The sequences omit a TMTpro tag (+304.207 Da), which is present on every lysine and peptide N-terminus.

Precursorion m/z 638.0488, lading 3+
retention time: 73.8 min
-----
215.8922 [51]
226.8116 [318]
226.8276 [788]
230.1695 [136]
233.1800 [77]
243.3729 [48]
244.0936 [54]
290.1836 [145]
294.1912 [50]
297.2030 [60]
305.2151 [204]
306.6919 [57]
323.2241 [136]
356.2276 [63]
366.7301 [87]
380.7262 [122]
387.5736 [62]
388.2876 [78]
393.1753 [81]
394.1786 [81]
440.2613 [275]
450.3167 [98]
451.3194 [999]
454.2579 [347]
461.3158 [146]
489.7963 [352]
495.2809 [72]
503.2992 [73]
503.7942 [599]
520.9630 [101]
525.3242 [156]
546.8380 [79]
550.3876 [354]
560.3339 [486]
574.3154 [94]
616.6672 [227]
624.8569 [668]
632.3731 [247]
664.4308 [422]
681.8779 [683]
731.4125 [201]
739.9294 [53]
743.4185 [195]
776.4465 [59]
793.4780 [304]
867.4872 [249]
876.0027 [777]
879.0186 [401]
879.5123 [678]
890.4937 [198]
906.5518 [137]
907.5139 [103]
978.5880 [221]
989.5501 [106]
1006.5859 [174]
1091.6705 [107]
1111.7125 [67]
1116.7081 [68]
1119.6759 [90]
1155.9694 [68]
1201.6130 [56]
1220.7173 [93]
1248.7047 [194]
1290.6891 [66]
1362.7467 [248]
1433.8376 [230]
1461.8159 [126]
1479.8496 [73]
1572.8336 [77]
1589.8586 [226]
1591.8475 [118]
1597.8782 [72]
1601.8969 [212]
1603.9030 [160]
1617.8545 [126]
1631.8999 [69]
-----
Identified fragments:
internal EN	244.0936
cleaved tag	305.2151
b3-NH3^2	306.6919
b4^2	380.7262
y1	451.3194
b5^2	454.2579
b1	461.3158
b6-NH3^2	495.2809
b6^2	503.7942
y2	550.3876
b7^2	560.3339
b8^2	624.8569
prec-NH3^3	632.3731
y3	664.4308
b9^2	681.8779
b10^2	731.4125
b4-NH3	743.4185
y4-NH3	776.4465
y4	793.4780
a5	879.5123
b5-NH3	890.4937
y5	906.5518
b5	907.5139
a6	978.5880
b6-NH3	989.5501
b6	1006.5859
a7	1091.6705
b7	1119.6759
a8	1220.7173
b8	1248.7047
b9	1362.7467
b10	1461.8159
Candidates:
- RPAMFVLENVK (99%)
PTMs: only the fixed ones; Monoisotopic mass: 1911.1261 Da; Mass error: -0.8 ppm; Backbone bonds with an ion: 8 of 10; Observed mass: 1911.125 Da

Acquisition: Proteins were digested with trypsin. Instrument | Orbitrap Fusion Lumos.